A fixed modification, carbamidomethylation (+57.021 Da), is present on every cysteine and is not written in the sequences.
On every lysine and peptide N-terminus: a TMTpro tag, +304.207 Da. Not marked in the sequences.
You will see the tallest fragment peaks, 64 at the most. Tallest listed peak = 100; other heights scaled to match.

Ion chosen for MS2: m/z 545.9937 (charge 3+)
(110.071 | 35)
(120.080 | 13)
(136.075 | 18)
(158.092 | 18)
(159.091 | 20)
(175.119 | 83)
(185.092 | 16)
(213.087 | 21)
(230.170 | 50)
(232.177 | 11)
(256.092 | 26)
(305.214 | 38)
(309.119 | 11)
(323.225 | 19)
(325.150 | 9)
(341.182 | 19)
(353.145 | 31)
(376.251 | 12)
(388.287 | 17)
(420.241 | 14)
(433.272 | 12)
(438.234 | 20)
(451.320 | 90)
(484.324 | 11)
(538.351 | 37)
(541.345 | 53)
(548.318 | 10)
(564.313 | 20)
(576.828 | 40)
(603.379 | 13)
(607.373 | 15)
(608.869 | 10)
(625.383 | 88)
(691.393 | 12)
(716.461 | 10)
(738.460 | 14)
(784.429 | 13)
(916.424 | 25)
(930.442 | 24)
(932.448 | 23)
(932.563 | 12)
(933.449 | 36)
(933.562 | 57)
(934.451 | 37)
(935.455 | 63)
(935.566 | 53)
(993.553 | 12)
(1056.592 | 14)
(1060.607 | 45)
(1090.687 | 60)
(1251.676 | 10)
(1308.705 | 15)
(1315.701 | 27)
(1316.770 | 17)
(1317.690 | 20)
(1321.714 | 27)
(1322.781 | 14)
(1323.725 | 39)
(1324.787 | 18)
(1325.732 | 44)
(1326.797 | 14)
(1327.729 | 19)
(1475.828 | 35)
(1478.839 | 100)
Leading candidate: DKGGEGPLVR
Conf.: 0.90
Modified residues: only the fixed ones
Theoretical neutral mass: 1634.9601 Da
Cleavages seen: 5 of 9
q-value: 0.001
Organism: Mus musculus
Peaks accounted for:
(110.071 | 35) <unassigned>
(120.080 | 13) <unassigned>
(136.075 | 18) <unassigned>
(158.092 | 18) <y1-NH3>
(159.091 | 20) <unassigned>
(175.119 | 83) <y1>
(185.092 | 16) <unassigned>
(213.087 | 21) <unassigned>
(230.170 | 50) <unassigned>
(232.177 | 11) <unassigned>
(256.092 | 26) <unassigned>
(305.214 | 38) <whole tag>
(309.119 | 11) <unassigned>
(323.225 | 19) <unassigned>
(325.150 | 9) <unassigned>
(341.182 | 19) <unassigned>
(353.145 | 31) <unassigned>
(376.251 | 12) <unassigned>
(388.287 | 17) <unassigned>
(420.241 | 14) <b1>
(433.272 | 12) <unassigned>
(438.234 | 20) <unassigned>
(451.320 | 90) <unassigned>
(484.324 | 11) <y4>
(538.351 | 37) <unassigned>
(541.345 | 53) <y5>
(548.318 | 10) <b5++>
(564.313 | 20) <unassigned>
(576.828 | 40) <b6++>
(603.379 | 13) <unassigned>
(607.373 | 15) <unassigned>
(608.869 | 10) <y9++>
(625.383 | 88) <unassigned>
(691.393 | 12) <unassigned>
(716.461 | 10) <unassigned>
(738.460 | 14) <unassigned>
(784.429 | 13) <y8>
(916.424 | 25) <unassigned>
(930.442 | 24) <unassigned>
(932.448 | 23) <unassigned>
(932.563 | 12) <unassigned>
(933.449 | 36) <unassigned>
(933.562 | 57) <unassigned>
(934.451 | 37) <unassigned>
(935.455 | 63) <unassigned>
(935.566 | 53) <unassigned>
(993.553 | 12) <unassigned>
(1056.592 | 14) <unassigned>
(1060.607 | 45) <unassigned>
(1090.687 | 60) <unassigned>
(1251.676 | 10) <unassigned>
(1308.705 | 15) <unassigned>
(1315.701 | 27) <unassigned>
(1316.770 | 17) <unassigned>
(1317.690 | 20) <unassigned>
(1321.714 | 27) <unassigned>
(1322.781 | 14) <unassigned>
(1323.725 | 39) <unassigned>
(1324.787 | 18) <unassigned>
(1325.732 | 44) <unassigned>
(1326.797 | 14) <unassigned>
(1327.729 | 19) <unassigned>
(1475.828 | 35) <unassigned>
(1478.839 | 100) <unassigned>

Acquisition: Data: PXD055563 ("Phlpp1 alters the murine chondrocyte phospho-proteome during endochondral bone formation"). The sample derives from Mus musculus. Conditions of this sample: material: chondrocytes; extract: total protein (unenriched); fraction: 04. Proteolysis: trypsin. The instrument was Orbitrap Fusion Lumos.